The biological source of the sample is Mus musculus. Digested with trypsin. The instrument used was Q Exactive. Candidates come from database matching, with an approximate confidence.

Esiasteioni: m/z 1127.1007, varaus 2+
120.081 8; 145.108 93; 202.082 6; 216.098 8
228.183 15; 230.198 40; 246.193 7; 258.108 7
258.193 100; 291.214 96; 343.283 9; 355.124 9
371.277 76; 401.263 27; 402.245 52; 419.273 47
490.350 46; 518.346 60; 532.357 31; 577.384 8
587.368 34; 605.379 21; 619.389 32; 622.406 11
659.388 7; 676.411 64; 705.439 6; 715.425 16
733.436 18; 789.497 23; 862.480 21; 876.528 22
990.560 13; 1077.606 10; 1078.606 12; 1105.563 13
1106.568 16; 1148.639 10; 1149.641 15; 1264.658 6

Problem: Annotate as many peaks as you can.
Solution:
y1 +K(itraq4)	291.214
y2 +Q	419.273
y3 +L	532.357
y4 +S	619.389
y5 +G	676.411
y6 +L	789.497
y7 +S	876.528
y8 +N	990.560
y9 +S	1077.606
y10 +A	1148.639
b1 +(itraq4)-L	258.193
b2 +L	371.277
b3 +F	518.346
b4 +S	605.379
b5 +Q	733.436
b6 +E	862.480
b8 +QD	1105.563
y2-H2O	401.263
y2-NH3	402.245
y5-NH3	659.388
b4-H2O	587.368
b5-H2O	715.425
a1	230.198
a2	343.283
a3	490.350
a4	577.384
a5	705.439
int(SN)	202.082
int(SQ)	216.098
int(QE)	258.108
immonium F	120.081
cleaved tag	145.108
y9 13C	1078.606
b8 13C	1106.568

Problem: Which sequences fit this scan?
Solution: (itraq4)-LLFSQEQDASNSLGSLQK(itraq4)
Conf.: 0.99

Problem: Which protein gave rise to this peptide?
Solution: Leucine rich repeat containing 37 (Lrrc37, A2A9H6), residues 3031 to 3048.

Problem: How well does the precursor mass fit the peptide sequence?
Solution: The theoretical value, m/z 1127.1019, yields a relative error of -1.0 ppm.

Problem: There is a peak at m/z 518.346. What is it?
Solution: The identity of the m/z 518.346 peak is b3: the first 3 residues (LLF), charge 1+.

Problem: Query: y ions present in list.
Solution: y1, y2, y3, y4, y5, y6, y7, y8, y9 and y10.